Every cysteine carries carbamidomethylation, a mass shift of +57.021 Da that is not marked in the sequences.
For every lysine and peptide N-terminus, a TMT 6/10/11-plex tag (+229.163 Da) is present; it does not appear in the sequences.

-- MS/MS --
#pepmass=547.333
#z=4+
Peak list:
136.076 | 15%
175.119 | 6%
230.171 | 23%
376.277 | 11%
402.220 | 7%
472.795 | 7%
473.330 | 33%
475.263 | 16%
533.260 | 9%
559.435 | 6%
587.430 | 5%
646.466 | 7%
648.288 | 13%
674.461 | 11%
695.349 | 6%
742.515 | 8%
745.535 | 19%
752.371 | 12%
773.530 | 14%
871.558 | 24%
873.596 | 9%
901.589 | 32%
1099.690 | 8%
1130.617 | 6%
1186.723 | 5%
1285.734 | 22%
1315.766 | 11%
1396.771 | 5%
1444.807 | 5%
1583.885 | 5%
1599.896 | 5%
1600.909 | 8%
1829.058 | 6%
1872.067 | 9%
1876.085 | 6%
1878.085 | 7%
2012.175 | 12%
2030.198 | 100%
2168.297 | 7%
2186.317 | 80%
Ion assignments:
  2186.32 p+
  473.33 y2+
  901.59 b4+
  871.56 y5+
  230.17 tag ion
  1285.73 y9+
  745.54 a3+
  773.53 b3+
  1315.77 b8+
  376.28 y1+
  674.46 b2+
  873.60 a4+
  742.52 y4+
  1099.69 b6+
  1600.91 b10+
  646.47 a2+
  559.44 a1+
  1583.89 b10-NH3+
  1444.81 b9+
  587.43 b1+
  1599.90 y12+
  1396.77 y10-NH3+
  1186.72 b7+
Best candidate: KSVQPTSEERIPK
Estimated confidence: 99%
Alternatives: nothing close
Mods: only the fixed ones | Molecular formula: C88[13C]12H171N22[15N]3O28 | Cleavages seen: 11 of 12 | From protein: Septin-9 (SEPTIN9, Q9UHD8) | Order not shown by the fragments: P5-T6

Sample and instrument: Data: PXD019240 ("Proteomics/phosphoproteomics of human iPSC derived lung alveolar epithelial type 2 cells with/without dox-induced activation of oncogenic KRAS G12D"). Sample: Homo sapiens. enzyme=trypsin. MS used: Q Exactive HF-X. Fragment m/z values are singly charged equivalents where a charge could be assigned, and as recorded otherwise.